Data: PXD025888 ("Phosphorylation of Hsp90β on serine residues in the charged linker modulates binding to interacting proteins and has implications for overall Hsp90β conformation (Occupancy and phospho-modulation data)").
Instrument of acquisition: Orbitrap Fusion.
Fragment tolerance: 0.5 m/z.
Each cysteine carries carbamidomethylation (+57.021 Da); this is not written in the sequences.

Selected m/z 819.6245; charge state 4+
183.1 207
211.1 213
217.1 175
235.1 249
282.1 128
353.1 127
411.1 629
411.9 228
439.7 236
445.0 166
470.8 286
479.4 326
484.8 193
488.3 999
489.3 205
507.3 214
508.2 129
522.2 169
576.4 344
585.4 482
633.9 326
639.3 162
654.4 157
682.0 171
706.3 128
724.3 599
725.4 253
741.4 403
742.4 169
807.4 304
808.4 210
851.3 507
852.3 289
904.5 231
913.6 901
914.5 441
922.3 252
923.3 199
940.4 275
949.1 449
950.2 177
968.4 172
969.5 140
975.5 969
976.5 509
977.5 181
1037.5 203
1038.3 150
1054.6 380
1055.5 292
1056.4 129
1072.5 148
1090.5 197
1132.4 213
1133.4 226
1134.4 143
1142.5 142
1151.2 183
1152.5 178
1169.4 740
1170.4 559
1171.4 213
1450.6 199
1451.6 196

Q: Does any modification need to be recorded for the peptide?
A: Yes, report a heavy SILAC label on R3 and a heavy SILAC label on K29.

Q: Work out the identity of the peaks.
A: 507.3: y4, 654.4: y5 +F, 741.4: y6 +S, 439.7: y7++ +H, 975.5: y8 +P, 488.3: y8++, 1090.5: y9 +D, 807.4: y14++, 913.6: y16++ +PD, 949.1: y17++ +A, 724.3: b6, 411.1: b7++ +P, 968.4: b8 +F, 484.8: b8++, 1169.4: b10 +SN, 585.4: b10++, 633.9: b11++ +P, 1450.6: b13 +LA, 1151.2: b21++, 353.1: y3-NH3, 1072.5: y9-H2O, 904.5: y16-H2O++, 706.3: b6-H2O, 1037.5: b9-H2O, 1152.5: b10-NH3, 851.3: y23+++ or b16-H2O++, 725.4: b6 M+1, 742.4: y6 M+1, 976.5: y8 M+1, 1038.3: b9-H2O M+1, 1170.4: b10 M+1, 1451.6: b13 M+1

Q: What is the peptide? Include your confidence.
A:
- PER(+10)DSEPFSNPLAPDGHDVDDPHSFHQSK(+8) (99%)

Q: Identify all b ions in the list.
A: b6, b7, b8, b10, b11, b13 and b21.

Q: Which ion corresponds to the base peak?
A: m/z: 488.3 | Ion: y8++ | Description: the last 8 residues (PHSFHQSK), charge 2+

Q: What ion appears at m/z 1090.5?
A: What appears at m/z 1090.5 is y9, namely the last 9 residues (DPHSFHQSK), charge 1+.

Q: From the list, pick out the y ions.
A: y4, y5, y6, y7, y8, y9, y14, y16 and y17.